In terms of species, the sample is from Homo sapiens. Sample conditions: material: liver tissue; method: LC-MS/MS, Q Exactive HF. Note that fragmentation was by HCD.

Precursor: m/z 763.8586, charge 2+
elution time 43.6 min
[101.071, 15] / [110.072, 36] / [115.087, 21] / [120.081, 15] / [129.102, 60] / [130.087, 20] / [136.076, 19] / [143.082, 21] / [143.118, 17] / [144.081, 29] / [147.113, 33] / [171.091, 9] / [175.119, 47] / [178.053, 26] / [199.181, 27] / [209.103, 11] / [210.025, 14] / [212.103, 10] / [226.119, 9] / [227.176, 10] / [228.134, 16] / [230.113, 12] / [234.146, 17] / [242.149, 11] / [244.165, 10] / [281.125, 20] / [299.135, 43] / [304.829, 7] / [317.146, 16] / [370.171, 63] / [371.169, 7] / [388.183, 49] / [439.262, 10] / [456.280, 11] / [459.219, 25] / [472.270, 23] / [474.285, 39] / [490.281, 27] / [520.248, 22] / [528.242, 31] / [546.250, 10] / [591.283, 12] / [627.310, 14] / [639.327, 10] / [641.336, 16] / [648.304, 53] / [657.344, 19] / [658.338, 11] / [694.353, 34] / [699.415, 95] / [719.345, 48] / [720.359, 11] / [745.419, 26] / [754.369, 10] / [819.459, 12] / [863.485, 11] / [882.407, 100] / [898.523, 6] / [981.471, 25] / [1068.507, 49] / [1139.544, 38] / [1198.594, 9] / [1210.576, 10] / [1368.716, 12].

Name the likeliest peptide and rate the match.
(+43.01)-VSSAASVYAGAGGSGSR (fairly high)

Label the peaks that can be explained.
115.09 [a1], 136.08 [imm(Y)], 143.08 [b1], 175.12 [y1], 212.10 [b2-H2O], 230.11 [b2], 299.14 [b3-H2O], 317.15 [b3], 370.17 [b4-H2O], 388.18 [b4], 459.22 [b5], 520.25 [y6], 528.24 [b6-H2O], 546.25 [b6], 591.28 [y7], 627.31 [b7-H2O], 648.30 [y8], 719.35 [y9], 882.41 [y10], 981.47 [y11], 1068.51 [y12], 1139.54 [y13], 1210.58 [y14]

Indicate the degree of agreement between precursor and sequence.
Referenced to the computed m/z of 763.8633, the error is -6.2 ppm.

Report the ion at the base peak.
The peak at m/z 882.407 is assigned to y10, which represents the last 10 residues (YAGAGGSGSR), charge 1+.

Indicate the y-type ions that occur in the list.
y1, y6, y7, y8, y9, y10, y11, y12, y13 and y14.